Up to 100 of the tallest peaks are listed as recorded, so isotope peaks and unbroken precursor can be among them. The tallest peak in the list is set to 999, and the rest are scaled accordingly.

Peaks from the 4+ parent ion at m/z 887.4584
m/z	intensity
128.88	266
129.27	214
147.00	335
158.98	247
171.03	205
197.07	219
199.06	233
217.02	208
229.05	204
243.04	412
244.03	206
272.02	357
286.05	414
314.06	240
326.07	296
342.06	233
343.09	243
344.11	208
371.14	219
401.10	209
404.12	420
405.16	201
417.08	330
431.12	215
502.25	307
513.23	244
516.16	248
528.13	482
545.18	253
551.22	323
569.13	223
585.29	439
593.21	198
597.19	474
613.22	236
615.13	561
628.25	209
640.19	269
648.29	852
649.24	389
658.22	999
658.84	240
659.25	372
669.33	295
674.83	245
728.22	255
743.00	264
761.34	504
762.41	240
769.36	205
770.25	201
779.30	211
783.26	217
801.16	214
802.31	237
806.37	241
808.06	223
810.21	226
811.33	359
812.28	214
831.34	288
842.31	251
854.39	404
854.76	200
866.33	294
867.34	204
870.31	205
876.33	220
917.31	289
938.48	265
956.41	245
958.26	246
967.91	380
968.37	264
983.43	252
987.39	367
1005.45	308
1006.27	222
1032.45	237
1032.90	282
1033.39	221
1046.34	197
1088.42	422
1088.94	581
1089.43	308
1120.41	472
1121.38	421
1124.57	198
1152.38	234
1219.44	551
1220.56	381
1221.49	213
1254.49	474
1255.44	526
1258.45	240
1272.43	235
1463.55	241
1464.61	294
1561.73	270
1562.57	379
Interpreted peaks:
147.00  y(1) +K
404.12  y(3) +WA
551.22  y(4) +F
648.29  y(5) +P
761.34  y(6) +L
876.33  y(7) +D
1005.45  y(8) +E
1120.41  y(9) +D
1219.44  y(10) +V
1561.73  y(13) +VDK
866.33  y(15)^2+ +AV
967.91  y(17)^2+ +TT
1032.45  y(18)^2+ +E
1088.94  y(19)^2+ +L
417.08  b(4)
545.18  b(5) +K
658.22  b(6) +I
854.39  b(8) +PV
983.43  b(9) +E
593.21  b(11)^2+ +SD
1272.43  b(12) +S
743.00  b(14)^2+ +VL
286.05  b(3)-H2O
528.13  b(5)-NH3
1254.49  b(12)-H2O
158.98  imm(W)
649.24  y(5) 13C
762.41  y(6) 13C
1006.27  y(8) 13C
1121.38  y(9) 13C
1220.56  y(10) 13C
Top hit: SSELKIPVESDSVLETTAVVDKVDEDLPFWAK
ID confidence: near certain
Mods: none | Calculated monoisotopic mass: 3545.8029 Da | Intensity explained: 39% | Protein match: Signal recognition particle receptor FtsY (ftsY, Q118A5) | Taxon: Trichodesmium erythraeum | Neutral mass: 3545.804 Da | Residues the ladder does not order: S1-L4, P7-V8, S10-D11, A18-V19, V20-K22, W30-A31

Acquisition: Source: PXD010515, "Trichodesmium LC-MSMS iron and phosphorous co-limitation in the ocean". Source species: Trichodesmium erythraeum IMS101. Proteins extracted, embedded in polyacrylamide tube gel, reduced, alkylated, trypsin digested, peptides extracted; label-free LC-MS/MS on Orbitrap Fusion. Recorded for this sample: strain: IMS101. Enzyme used for proteolysis: trypsin. Instrument | Orbitrap Fusion. The fragment scans are low resolution (about ±0.5 m/z).